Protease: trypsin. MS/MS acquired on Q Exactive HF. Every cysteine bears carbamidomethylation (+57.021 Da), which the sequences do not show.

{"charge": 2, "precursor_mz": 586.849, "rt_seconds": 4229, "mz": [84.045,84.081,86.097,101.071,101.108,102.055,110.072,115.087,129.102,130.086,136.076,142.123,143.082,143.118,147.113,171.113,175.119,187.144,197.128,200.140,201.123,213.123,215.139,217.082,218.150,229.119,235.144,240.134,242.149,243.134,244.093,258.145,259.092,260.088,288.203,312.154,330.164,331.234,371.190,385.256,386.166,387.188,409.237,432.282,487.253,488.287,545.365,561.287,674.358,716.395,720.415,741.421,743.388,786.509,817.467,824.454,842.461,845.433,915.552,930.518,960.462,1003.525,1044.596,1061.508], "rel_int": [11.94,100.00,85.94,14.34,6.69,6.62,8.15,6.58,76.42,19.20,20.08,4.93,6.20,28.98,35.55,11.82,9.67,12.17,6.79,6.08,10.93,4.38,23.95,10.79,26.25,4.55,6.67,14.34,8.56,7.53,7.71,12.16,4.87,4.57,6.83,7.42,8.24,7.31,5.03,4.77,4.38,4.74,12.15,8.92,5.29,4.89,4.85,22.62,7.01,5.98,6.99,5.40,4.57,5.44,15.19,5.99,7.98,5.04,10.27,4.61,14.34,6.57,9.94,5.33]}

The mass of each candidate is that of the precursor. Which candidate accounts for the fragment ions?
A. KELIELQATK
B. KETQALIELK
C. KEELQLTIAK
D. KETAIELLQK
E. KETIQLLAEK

Choice C (KEELQLTIAK).

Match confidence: 0.99
Labelled peaks: 84.05 immonium E-H2O, 84.08 immonium K-NH3, 86.10 immonium L/I, 101.07 immonium Q, 101.11 a1, 102.06 immonium E, 129.10 y1-H2O, 130.09 y1-NH3, 147.11 y1, 200.14 y2-H2O, 201.12 y2-NH3, 218.15 y2, 240.13 b2-H2O, 258.15 b2, 331.23 y3, 371.19 internal-ELQ, 387.19 b3, 432.28 y4, 545.37 y5, 741.42 b6, 786.51 y7, 824.45 b7-H2O, 842.46 b7, 915.55 y8, 1044.60 y9
Further peaks fit a co-eluting peptide: LTDEEVAELR [z=2] - 175.12 y1, 215.14 b2, 288.20 y2, 330.16 b3, 716.40 y6, 845.43 y7, 960.46 y8, 1061.51 y9